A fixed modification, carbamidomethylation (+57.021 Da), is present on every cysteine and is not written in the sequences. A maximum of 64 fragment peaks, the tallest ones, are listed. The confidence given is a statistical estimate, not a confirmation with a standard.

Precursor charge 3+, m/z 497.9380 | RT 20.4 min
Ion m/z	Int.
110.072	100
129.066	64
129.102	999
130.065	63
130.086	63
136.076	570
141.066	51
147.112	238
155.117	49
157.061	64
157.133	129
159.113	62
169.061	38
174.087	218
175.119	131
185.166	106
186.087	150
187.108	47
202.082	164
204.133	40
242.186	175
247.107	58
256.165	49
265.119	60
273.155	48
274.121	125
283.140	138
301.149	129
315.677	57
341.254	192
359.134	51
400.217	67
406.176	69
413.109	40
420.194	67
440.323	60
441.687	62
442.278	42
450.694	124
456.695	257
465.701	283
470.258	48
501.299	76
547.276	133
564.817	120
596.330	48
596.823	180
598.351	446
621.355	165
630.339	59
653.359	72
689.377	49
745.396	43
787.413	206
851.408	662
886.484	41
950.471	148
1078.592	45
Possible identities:
1. NSVIKVPMM[Oxidation]NSKK (prob. 55%)
2. NSVIKVPM[Oxidation]MNSKK (prob. 40%)
Source protein: Plasma protease C1 inhibitor (SERPING1, P05155)
Protein positions: 317-329
Protein's organism: Homo sapiens
Observed mass: 1490.792 Da
Fragment annotation for the first candidate: [(147.11, "y1+"), (851.41, "y7+"), (950.47, "y8+"), (596.33, "y10++"), (689.38, "y12++"), (202.08, "b2+"), (301.15, "b3+"), (129.10, "y1-H2O+"), (130.09, "y1-NH3+"), (787.41, "y7-CH4SO+"), (283.14, "b3-H2O+"), (174.09, "a2+"), (273.16, "a3+"), (341.25, "internal VIK"), (440.32, "internal VIKV")]

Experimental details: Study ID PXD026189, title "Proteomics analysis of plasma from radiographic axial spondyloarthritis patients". Sample organism: Homo sapiens. Experimental condition: material: depleted plasma; time: baseline; treatment: none (pre-treatment); clinical group: axial spondyloarthritis, responder. The proteins were cleaved with trypsin. Spectrometer: Q Exactive HF.